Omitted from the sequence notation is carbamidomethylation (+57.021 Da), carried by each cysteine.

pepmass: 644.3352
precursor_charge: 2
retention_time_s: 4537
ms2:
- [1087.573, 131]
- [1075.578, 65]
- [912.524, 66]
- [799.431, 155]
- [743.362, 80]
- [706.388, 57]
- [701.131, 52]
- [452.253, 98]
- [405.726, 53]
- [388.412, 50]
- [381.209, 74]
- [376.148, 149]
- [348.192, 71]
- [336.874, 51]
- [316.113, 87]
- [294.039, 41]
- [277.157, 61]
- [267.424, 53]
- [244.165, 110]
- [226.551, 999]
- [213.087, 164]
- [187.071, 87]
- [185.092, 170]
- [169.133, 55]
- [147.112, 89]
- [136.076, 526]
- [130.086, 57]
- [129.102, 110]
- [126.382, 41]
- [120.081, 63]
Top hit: DPYLAYIAYAK
Probability: 0.99
PTMs: none; Elemental formula: C63H90N12O17; Error: +0.9 ppm; Explained intensity: 46%; Neutral mass: 1286.656 Da; Stretches of unproven order: D1-P2, A5-I7, Y9-A10
Fragment assignments: 129.102 (y1-H2O) | 130.086 (y1-NH3) | 136.076 (Imm-Y) | 147.112 (y1) | 185.092 (a2) | 213.087 (b2) | 348.192 (internal YLA) | 376.148 (b3) | 381.209 (y3) | 452.253 (y4) | 799.431 (y7) | 912.524 (y8) | 1075.578 (y9)

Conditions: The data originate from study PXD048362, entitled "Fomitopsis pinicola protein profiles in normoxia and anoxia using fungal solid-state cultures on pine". The sample was obtained from Fomitopsis pinicola. Enzymatic digestion was performed using trypsin. The instrument in this experiment was Orbitrap Exploris 480.